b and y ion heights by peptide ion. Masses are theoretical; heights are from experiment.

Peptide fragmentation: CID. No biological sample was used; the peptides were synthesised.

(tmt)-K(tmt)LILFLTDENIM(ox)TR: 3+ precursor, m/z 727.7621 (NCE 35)
294.218   7% (b_1²⁺)
350.760   20% (b_2²⁺)
407.302   67% (b_3²⁺)
463.844   80% (b_4²⁺)
536.286   7% (y_4)
537.378   100% (b_5²⁺)
593.920   47% (b_6²⁺)
644.444   33% (b_7²⁺)
650.329   13% (y_5)
700.512   60% (b_2)
701.957   80% (b_8²⁺)
766.479   20% (b_9²⁺)
779.372   20% (y_6)
813.596   7% (b_3)
823.500   27% (b_10²⁺)
880.042   20% (b_11²⁺)
894.399   20% (y_7)
926.680   7% (b_4)
995.446   33% (y_8)
1108.530   13% (y_9)
1255.599   7% (y_10)
1368.683   7% (y_11)

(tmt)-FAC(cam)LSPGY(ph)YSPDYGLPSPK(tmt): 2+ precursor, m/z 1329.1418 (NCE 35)
376.276   4% (y_1)
377.239   3% (b_1)
448.276   6% (b_2)
473.328   26% (y_2)
560.361   5% (y_3)
608.306   9% (b_3)
645.351   1% (y_10²⁺)
657.413   55% (y_4)
721.390   17% (b_4)
726.882   2% (y_11²⁺)
770.497   8% (y_5)
808.422   41% (b_5)
827.519   18% (y_6)
905.475   8% (b_6)
925.434   4% (y_14²⁺)
962.497   5% (b_7)
968.950   6% (y_15²⁺)
990.582   46% (y_7)
1025.492   4% (y_16²⁺)
1105.609   9% (y_8)
1141.026   6% (y_18²⁺)
1202.662   27% (y_9)
1205.526   8% (b_8)
1289.694   100% (y_10)
1368.590   13% (b_9)
1452.757   7% (y_11)
1455.622   7% (b_10)
1552.674   3% (b_11)
1667.701   29% (b_12)
1695.787   4% (y_12)
1752.808   9% (y_13)
1830.765   9% (b_13)
1849.861   24% (y_14)
1887.786   4% (b_14)
1936.893   3% (y_15)

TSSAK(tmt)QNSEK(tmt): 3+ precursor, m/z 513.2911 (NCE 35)
189.087   6% (b_2)
276.119   2% (b_3)
296.679   3% (y_3²⁺)
347.156   3% (b_4)
352.711   15% (b_5²⁺)
353.700   7% (y_4²⁺)
376.276   64% (y_1)
416.740   33% (b_6²⁺)
417.730   15% (y_5²⁺)
473.761   26% (b_7²⁺)
505.318   67% (y_2)
517.277   11% (b_8²⁺)
581.799   14% (b_9²⁺)
592.350   100% (y_3)
596.359   56% (y_6²⁺)
631.877   36% (y_7²⁺)
675.393   40% (y_8²⁺)
704.414   26% (b_5)
706.393   57% (y_4)
718.909   1% (y_9²⁺)
832.473   7% (b_6)
834.452   17% (y_5)